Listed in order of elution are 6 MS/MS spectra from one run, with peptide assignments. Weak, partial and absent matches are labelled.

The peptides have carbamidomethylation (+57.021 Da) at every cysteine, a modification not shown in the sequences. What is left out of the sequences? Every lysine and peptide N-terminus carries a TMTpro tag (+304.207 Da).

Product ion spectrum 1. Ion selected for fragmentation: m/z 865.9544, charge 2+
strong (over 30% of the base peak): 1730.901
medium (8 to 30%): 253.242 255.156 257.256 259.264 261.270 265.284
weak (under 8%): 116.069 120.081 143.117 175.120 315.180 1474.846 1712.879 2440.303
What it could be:
* SFSEQGINEFLR (60%)
Ions assigned: {"1730.90": "prec", "175.12": "y1", "120.08": "immonium F"}

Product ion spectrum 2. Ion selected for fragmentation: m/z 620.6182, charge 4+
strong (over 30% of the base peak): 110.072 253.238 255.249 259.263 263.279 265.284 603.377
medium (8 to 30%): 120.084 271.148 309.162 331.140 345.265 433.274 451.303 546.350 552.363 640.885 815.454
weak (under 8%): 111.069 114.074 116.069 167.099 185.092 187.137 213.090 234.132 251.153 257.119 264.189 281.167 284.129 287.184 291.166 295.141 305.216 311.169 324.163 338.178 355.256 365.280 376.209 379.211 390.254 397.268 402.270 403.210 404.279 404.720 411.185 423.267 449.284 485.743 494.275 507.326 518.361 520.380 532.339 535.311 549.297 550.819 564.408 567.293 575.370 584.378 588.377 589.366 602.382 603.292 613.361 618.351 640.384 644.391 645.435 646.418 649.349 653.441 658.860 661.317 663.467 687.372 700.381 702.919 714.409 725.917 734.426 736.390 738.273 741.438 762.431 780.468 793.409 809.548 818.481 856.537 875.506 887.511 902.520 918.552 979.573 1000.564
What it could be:
* QLGPDALTVHLIHEVTK (45%)
Ions assigned: {"110.07": "immonium H", "603.38": "b3", "433.27": "b1", "815.45": "b5", "552.36": "y2", "546.35": "b2", "640.89": "y8++", "780.47": "y4", "518.36": "a2", "575.37": "a3"}

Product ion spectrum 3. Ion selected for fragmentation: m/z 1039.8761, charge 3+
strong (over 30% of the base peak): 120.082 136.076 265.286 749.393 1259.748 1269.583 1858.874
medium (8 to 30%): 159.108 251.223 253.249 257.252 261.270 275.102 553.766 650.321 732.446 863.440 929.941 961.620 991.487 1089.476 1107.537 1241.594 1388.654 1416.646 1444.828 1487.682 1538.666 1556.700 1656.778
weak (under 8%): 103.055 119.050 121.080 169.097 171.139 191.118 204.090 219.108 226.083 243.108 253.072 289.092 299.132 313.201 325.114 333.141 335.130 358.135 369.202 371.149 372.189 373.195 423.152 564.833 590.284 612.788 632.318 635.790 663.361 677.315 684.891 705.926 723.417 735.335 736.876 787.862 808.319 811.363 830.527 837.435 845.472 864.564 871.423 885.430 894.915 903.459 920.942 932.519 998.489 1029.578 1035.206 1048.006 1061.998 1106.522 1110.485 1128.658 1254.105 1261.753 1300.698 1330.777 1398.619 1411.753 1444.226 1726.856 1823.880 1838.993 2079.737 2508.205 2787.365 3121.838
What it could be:
* GCQVNQDYFASVNAPSNPPRPAIVVL (99%)
PTMs: only the fixed ones
Error: +0.9 ppm
Intensity explained: 52%
Bond coverage: 15 of 25
Order taken from the database: G1-Q3, S11-V12, P15-N17, P19-R20, P21-V24, V25-L26
Ions assigned: {"1858.87": "b14", "1269.58": "b8", "136.08": "immonium Y", "1259.75": "y12", "749.39": "b4", "120.08": "immonium F", "1487.68": "b10", "961.62": "y9", "1416.65": "b9", "991.49": "b6", "1656.78": "b12-NH3", "1556.70": "b11-H2O", "863.44": "b5", "1241.59": "a8", "1388.65": "a9", "1444.83": "y14", "650.32": "b3", "243.11": "NQ internal", "358.14": "NQD internal", "169.10": "AP internal", "864.56": "y8", "372.19": "ASVN internal", "1444.23": "b24++", "632.32": "b3-H2O", "299.13": "PSN internal", "1106.52": "b7", "1254.11": "b20++", "1330.78": "y13"}

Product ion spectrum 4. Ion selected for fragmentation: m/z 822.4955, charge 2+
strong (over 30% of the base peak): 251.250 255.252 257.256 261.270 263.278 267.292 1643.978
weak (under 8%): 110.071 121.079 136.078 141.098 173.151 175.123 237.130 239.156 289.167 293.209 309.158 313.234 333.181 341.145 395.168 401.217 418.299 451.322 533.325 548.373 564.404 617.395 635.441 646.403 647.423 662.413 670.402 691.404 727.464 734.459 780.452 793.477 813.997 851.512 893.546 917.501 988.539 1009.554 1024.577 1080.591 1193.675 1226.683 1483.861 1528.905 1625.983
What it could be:
* IDLFTDAIK (85%)
PTMs: only the fixed ones
Error: -1.6 ppm
Intensity explained: 28%
Bond coverage: 7 of 8
Order taken from the database: T5-D6
Ions assigned: {"1643.98": "prec", "635.44": "y3", "451.32": "y1", "533.33": "b2", "851.51": "y5", "793.48": "b4", "1009.55": "b6", "1193.68": "b8", "646.40": "b3", "418.30": "b1", "1080.59": "b7", "564.40": "y2"}

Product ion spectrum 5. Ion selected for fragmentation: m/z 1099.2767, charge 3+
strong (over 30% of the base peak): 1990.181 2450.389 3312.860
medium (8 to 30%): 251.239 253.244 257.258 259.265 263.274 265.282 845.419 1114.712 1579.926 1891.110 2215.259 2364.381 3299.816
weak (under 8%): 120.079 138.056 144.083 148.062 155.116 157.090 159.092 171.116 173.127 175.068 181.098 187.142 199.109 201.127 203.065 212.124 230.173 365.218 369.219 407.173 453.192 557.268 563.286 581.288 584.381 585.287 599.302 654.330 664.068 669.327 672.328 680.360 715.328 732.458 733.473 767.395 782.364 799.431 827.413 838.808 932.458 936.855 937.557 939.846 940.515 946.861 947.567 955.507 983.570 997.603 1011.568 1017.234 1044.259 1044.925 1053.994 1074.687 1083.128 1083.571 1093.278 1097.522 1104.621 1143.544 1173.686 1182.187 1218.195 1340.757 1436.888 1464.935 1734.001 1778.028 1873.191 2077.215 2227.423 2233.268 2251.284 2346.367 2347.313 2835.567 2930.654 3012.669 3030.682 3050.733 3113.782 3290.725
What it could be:
* KYTLPPGVDPTLVSSSLSPEGTLTVE (90%)
PTMs: only the fixed ones
Error: -0.4 ppm
Intensity explained: 31%
Bond coverage: 12 of 25
Order taken from the database: K1-L4, P5-V8, P10-T11, P19-T22, L23-V25
Ions assigned: {"1990.18": "b13", "1114.71": "b4", "845.42": "y8", "1579.93": "b9", "2364.38": "b17", "1891.11": "b12", "1464.94": "b8", "937.56": "b12-NH3++", "2077.22": "b14", "2233.27": "b16-H2O", "1173.69": "b17-H2O++", "2930.65": "b23-H2O", "932.46": "y9", "2835.57": "b22", "1778.03": "b11", "2347.31": "b17-NH3", "2251.28": "b16", "599.30": "PEGTLT internal", "2346.37": "b17-H2O", "1093.28": "prec-H2O+++", "827.41": "y8-H2O", "148.06": "y1", "563.29": "PPGVDP internal", "365.22": "LPPG internal"}

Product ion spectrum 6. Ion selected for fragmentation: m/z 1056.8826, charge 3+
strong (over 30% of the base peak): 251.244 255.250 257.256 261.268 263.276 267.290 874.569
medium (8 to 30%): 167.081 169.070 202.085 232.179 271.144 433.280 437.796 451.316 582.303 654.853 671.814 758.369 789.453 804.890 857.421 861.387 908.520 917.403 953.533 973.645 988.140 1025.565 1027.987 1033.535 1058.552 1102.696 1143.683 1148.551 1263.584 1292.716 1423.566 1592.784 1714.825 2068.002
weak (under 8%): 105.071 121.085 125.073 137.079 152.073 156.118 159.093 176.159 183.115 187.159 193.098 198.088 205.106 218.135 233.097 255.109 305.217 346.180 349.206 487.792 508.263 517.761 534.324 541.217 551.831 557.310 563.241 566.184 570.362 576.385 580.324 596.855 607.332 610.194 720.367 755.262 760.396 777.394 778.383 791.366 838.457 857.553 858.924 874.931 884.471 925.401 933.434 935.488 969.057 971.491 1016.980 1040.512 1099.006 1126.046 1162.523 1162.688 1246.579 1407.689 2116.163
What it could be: no reliable match

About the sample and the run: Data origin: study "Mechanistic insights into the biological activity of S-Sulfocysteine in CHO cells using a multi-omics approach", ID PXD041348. Sample: Cricetulus griseus. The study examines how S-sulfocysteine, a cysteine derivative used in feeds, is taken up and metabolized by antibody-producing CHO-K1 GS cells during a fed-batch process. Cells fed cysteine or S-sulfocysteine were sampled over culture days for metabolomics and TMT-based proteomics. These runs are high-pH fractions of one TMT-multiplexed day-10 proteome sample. The sample: run type: fraction series; strain: CHO-K1 GS; material: cells; extract: tryptic peptides, high pH reversed-phase fraction; fraction: fraction 3. Enzymatic digestion was performed using trypsin. These spectra were measured on timsTOF Pro.